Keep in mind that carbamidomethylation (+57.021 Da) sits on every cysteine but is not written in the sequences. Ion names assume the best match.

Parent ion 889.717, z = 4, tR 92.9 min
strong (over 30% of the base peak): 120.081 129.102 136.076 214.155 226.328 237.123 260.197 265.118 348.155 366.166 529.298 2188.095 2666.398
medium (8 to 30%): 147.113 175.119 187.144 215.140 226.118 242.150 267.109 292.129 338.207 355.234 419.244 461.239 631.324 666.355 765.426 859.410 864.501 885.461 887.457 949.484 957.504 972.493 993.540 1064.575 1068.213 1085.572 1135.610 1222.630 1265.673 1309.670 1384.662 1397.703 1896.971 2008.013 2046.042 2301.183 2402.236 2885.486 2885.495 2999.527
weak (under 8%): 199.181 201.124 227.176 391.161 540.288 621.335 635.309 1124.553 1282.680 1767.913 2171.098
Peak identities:
m/z 175.119: y1
m/z 419.244: y3
m/z 631.324: y5
m/z 859.410: y7
m/z 972.493: y8
m/z 1085.572: y9
m/z 1222.630: y10
m/z 1309.670: y11
m/z 887.457: y22(3+)
m/z 2885.486: y24
m/z 2999.527: y25
m/z 242.150: b2
m/z 355.234: b3
m/z 338.207: b3-NH3
m/z 540.288: b5-NH3
m/z 214.155: a2
m/z 885.461: precursor-NH3(4+)
Candidate peptides: {"QLIMANPQMQQLIQRNPEISHLLNNPDIMR": "90%"}
Elemental formula: C152H255N47O45S3
Matched intensity: 21%
Bond coverage: 13 of 29
Source protein: Ubiquilin 2 (Ubqln2, D4AA63)
Position in protein: 215-244
Organism: Rattus norvegicus
Observed mass: 3554.839 Da

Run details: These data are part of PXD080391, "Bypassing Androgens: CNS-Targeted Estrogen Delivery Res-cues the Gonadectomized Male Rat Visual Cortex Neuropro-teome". Taxonomy: Rattus norvegicus. Sample details: strain: Brown Norway; material: visual cortex; treatment: orchiectomy. Enzyme: trypsin. Analysis was carried out on Orbitrap Exploris 480.